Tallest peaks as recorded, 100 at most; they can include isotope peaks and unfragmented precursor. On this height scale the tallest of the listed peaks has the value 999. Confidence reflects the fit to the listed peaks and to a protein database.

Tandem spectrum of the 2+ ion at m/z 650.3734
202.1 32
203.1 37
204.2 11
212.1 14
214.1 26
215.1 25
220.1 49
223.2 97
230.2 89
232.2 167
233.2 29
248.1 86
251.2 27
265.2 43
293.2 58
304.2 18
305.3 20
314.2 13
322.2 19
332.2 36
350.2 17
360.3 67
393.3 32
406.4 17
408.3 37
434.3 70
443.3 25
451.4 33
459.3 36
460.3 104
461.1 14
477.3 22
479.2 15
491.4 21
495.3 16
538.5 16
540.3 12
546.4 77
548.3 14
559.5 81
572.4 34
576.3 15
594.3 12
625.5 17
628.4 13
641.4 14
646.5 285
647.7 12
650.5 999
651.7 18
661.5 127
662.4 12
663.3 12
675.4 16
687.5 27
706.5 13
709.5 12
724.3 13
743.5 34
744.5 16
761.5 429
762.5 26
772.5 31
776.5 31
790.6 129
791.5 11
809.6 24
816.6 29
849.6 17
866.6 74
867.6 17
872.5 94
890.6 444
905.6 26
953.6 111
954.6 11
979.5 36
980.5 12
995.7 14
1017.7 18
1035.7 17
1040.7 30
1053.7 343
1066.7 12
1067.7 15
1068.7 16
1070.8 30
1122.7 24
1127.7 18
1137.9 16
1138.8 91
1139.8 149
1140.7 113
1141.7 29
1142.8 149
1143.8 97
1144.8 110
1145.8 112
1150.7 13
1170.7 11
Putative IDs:
- (+304.21)-EGPSSSK(+304.21) [90%]
Mods: a TMTpro tag on the N-terminus and a TMTpro tag on K7; Chemical formula: C43[13C]14H96N10[15N]4O19; Matched intensity: 4%; Backbone bonds with an ion: 5 of 6; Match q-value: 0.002; Protein match: Protein deacetylase HDAC6 (HDAC6, Q9UBN7); Taxon: Homo sapiens; Order not fixed by the main ion series: P3-S4
Marked peaks:
mz,ion
434.3,b1
451.4,y1
491.4,b2
538.5,y2
625.5,y3
675.4,b4
866.6,y6
867.6,y6 iso1

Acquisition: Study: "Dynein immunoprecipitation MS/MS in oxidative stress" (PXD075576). Sample origin: Homo sapiens. Proteolytic enzyme: trypsin. Instrument used: Orbitrap Eclipse. Fragmentation used: HCD. Fragment tolerance: 0.5 m/z.